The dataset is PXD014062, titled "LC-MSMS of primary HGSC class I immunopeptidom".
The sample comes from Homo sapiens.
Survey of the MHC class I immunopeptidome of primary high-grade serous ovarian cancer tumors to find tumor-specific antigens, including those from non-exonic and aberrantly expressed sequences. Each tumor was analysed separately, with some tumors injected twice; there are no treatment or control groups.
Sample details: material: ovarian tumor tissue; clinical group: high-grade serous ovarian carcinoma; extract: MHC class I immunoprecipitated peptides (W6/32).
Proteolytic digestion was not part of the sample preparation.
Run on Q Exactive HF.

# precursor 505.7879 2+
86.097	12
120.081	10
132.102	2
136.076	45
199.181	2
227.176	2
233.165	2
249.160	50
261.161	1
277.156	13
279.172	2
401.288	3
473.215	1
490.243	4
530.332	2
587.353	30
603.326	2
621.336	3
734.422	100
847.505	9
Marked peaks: 132.102: y1, 401.288: y3, 530.332: y4, 587.353: y5, 734.422: y6, 847.505: y7, 277.156: b2, 227.176: y2-H2O, 249.160: a2, 233.165: internal LF-CO, 261.161: internal LF, 490.243: internal FGER, 86.097: imm. L/I, 120.081: imm. F, 136.076: imm. Y
Interpretation: YLFGERLL, 99%
PTMs: none
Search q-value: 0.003
Taxon: Homo sapiens
Order not shown by the fragments: R6-L7